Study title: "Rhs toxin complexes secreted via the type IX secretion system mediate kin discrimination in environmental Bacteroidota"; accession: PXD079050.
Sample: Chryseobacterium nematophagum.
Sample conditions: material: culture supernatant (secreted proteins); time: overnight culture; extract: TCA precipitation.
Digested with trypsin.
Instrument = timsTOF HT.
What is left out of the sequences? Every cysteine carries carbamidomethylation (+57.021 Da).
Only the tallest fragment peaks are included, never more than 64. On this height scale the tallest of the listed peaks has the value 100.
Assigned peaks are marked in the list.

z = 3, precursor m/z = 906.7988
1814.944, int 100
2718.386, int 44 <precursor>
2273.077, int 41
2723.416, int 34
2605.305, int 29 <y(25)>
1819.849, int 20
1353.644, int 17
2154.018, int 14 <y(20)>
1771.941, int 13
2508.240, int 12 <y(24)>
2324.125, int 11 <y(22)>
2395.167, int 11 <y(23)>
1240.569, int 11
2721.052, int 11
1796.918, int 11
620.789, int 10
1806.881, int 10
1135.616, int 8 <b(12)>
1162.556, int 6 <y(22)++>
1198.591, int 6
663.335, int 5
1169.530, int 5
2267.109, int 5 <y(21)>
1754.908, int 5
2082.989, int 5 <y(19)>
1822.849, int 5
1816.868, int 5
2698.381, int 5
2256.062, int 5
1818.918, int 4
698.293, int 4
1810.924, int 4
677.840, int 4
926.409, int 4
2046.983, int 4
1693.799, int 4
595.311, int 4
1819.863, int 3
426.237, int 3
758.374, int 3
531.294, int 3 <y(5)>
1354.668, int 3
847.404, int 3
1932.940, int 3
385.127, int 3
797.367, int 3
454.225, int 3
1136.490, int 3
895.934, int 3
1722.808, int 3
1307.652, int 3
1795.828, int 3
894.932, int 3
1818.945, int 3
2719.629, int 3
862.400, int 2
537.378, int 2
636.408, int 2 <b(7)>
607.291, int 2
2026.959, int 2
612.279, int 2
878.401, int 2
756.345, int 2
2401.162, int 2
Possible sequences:
  IPIAGIAGDQQAALFGQM(+15.99)CTKPGMVK, fairly high
PTMs: oxidation on M18
Elemental formula: C118H196N32O35S3
Calculated mass: 2717.3703 Da
Matched intensity: 27%
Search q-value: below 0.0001
Protein: Glycerol kinase (glpK, A0A3M7TBV5)
Position in protein: 236-261
Organism: Chryseobacterium nematophagum
Precursor neutral mass: 2717.375 Da